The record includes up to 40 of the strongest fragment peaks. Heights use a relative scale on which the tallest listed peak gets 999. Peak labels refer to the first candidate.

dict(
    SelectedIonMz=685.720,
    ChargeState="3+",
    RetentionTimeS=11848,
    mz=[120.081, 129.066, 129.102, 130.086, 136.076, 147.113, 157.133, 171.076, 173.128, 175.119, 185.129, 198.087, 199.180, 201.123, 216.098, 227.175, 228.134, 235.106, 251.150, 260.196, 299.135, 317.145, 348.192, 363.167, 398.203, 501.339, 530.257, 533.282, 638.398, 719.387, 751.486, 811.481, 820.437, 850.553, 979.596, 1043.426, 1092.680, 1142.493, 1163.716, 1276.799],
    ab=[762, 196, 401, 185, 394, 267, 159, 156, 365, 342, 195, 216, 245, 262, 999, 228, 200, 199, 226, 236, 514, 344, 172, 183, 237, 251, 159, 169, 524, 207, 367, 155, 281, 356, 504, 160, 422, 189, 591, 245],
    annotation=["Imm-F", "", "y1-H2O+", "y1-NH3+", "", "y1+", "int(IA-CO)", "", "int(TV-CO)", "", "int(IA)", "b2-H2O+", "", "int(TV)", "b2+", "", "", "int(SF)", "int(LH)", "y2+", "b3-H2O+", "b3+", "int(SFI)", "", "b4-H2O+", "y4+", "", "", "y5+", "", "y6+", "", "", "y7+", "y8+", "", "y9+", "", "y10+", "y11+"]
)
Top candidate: TNTVQ(deam)SFIALEVLHLQLK
Confidence in the match: more likely than not, 75%
Not ruled out: TNTVQSFIALEVLHLQLK isolated at M+1, less likely, 25%
A deamidated peptide is hard to tell from a heavier isotope of the unmodified one.
Source protein: Synaptojanin-2 (SYNJ2, O15056); Location: 393-410; Taxon: Homo sapiens

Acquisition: The sample under study is from Homo sapiens. Sample details: run type: fraction series; strain: HEK293; material: cells; dose: 250 µg peptide; fraction: 06. Enzyme: trypsin. Precursors were fragmented using HCD.